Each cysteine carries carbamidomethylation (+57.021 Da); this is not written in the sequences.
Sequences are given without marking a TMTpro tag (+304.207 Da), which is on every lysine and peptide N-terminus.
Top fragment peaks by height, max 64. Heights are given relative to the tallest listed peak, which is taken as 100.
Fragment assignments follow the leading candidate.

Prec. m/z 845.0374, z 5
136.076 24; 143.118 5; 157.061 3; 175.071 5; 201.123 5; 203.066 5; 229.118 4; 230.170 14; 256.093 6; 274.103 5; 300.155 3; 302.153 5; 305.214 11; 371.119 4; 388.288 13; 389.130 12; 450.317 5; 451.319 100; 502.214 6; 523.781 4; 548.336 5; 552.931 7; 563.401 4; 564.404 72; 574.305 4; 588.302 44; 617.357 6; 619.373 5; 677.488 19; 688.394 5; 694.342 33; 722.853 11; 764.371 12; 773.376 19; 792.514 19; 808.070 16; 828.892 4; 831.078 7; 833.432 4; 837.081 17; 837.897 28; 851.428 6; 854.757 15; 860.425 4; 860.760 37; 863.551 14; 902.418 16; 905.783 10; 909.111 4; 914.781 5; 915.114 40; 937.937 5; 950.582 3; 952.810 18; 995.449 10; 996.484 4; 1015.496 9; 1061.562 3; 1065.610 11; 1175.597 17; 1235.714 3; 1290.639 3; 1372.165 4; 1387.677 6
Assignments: 451.319 (y(1)), 564.404 (y(2)), 677.488 (y(3)), 792.514 (y(4)), 863.551 (y(5)), 950.582 (y(6)), 523.781 (b(6)(2+)), 1175.597 (b(7)), 588.302 (b(7)(2+)), 1387.677 (b(9)), 694.342 (b(9)(2+)), 722.853 (b(10)(2+)), 773.376 (b(11)(2+)), 837.897 (b(12)(2+)), 902.418 (b(13)(2+)), 937.937 (b(14)(2+)), 995.449 (b(15)(2+)), 808.070 (b(16)(3+)), 837.081 (b(17)(3+)), 1290.639 (b(18)(2+)), 860.760 (b(18)(3+)), 1372.165 (b(19)(2+)), 915.114 (b(19)(3+)), 952.810 (b(20)(3+)), 996.484 (b(21)(3+)), 1015.496 (b(22)(3+)), 764.371 (b(11)-18(2+)), 828.892 (b(12)-18(2+)), 201.123 (DL-28 internal), 229.118 (DL internal), 256.093 (DGT-18 internal), 274.103 (DGT internal), 300.155 (ADL internal), 302.153 (LMG internal), 548.336 (DK internal), 619.373 (ADK internal), 136.076 (Imm-Y), 305.214 (cleaved tag)
Interpretation: QREEQAEPDGTEEADKSAYLMGLNSADLLK, probability 0.90
PTMs: only the fixed ones
Formula: C162[13C]21H297N41[15N]6O63S
Precursor error: -5.3 ppm
Share of listed intensity explained: 79%
Backbone bonds with an ion: 22 of 29
Protein: Myosin-7 (MYH7, P12883)
Position in protein: 368-397

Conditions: Organism: Homo sapiens. The digestion used trypsin. The mass spectrometer used was Orbitrap Exploris 480, with HCD as the fragmentation method.